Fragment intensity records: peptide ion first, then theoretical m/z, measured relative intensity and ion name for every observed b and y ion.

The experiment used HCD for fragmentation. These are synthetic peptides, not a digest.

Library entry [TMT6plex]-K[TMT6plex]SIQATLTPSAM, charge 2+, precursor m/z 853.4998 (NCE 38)
150.058		110 (y1)
221.095		70 (y2)
308.127		60 (y3)
405.180		260 (y4)
506.228		40 (y5)
544.347		999 (b6++)
587.428		130 (b1)
600.889		320 (b7++)
651.413		220 (b8++)
674.460		90 (b2)
743.456		10 (b10++)
787.544		90 (b3)
915.603		130 (b4)
986.640		110 (b5)
1087.688		150 (b6)
1200.772		80 (b7)
1301.819		50 (b8)

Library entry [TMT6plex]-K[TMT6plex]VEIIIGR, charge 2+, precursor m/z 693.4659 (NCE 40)
175.119		999 (y1)
232.140		314 (y2)
345.224		228 (y3)
458.309		228 (y4)
464.815		828 (b4++)
521.357		400 (b5++)
571.393		542 (y5)
577.899		57 (b6++)
587.428		542 (b1)
606.410		57 (b7++)
686.497		228 (b2)
700.435		143 (y6)
799.504		200 (y7)
815.539		970 (b3)
928.623		400 (b4)
1041.707		171 (b5)
1154.791		29 (b6)

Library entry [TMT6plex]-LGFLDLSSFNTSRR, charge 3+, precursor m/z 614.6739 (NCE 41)
166.114		30 (y2++)
175.119		999 (y1)
209.630		30 (y3++)
260.154		20 (y4++)
343.254		210 (b1)
390.709		80 (y6++)
400.276		210 (b2)
418.252		30 (y3)
434.225		50 (y7++)
477.741		110 (y8++)
534.283		699 (y9++)
547.344		659 (b3)
591.797		50 (y10++)
633.343		70 (y5)
660.428		200 (b4)
750.384		110 (y13++)
775.455		959 (b5)
834.451		70 (b13++)
867.443		30 (y7)
888.539		80 (b6)
975.571		60 (b7)
1062.603		30 (b8)

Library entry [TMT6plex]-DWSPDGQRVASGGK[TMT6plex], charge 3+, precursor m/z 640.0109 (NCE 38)
289.179		10 (y4++)
345.197		739 (b1)
376.276		70 (y1)
433.297		80 (y2)
452.282		30 (y7++)
490.319		170 (y3)
516.312		10 (y8++)
531.276		170 (b2)
544.822		999 (y9++)
577.351		230 (y4)
586.288		70 (b8++)
602.336		20 (y10++)
618.308		330 (b3)
648.388		250 (y5)
650.862		80 (y11++)
694.378		50 (y12++)
715.361		10 (b4)
747.456		120 (y6)
787.418		160 (y13++)
830.388		270 (b5)
887.410		40 (b6)
1015.468		30 (b7)

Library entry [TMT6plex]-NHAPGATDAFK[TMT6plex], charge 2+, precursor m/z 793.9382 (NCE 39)
344.213		599 (b1)
376.276		310 (y1)
481.272		999 (b2)
497.251		30 (b8++)
518.287		30 (y8++)
523.344		190 (y2)
552.309		809 (b3)
594.381		519 (y3)
649.362		20 (b4)
706.383		30 (b5)
709.408		100 (y4)
777.421		50 (b6)
810.456		100 (y5)
881.493		70 (y6)
938.514		100 (y7)
993.495		90 (b8)
1035.567		899 (y8)
1064.532		30 (b9)
1106.604		150 (y9)
1211.601		30 (b10)
1243.663		60 (y10)

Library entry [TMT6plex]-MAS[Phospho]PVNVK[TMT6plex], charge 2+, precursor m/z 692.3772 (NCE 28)
361.211		230 (b1)
376.276		539 (y1)
432.248		200 (b2)
475.344		130 (y2)
589.387		160 (y3)
785.508		999 (y5)
795.367		50 (b5)
952.507		20 (y6)
1008.479		30 (b7)

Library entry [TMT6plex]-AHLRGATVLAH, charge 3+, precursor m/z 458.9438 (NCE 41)
156.077		999 (y1)
227.114		120 (y2)
301.207		60 (b1)
340.198		10 (y3)
354.229		30 (b4++)
382.740		10 (b5++)
418.259		30 (b6++)
438.266		90 (b2)
439.266		30 (y4)
468.782		270 (b7++)
469.283		130 (y9++)
518.317		200 (b8++)
551.350		30 (b3)
574.859		90 (b9++)
610.377		10 (b10++)
835.510		10 (b6)
936.558		40 (b7)
937.558		10 (y9)
1035.626		50 (b8)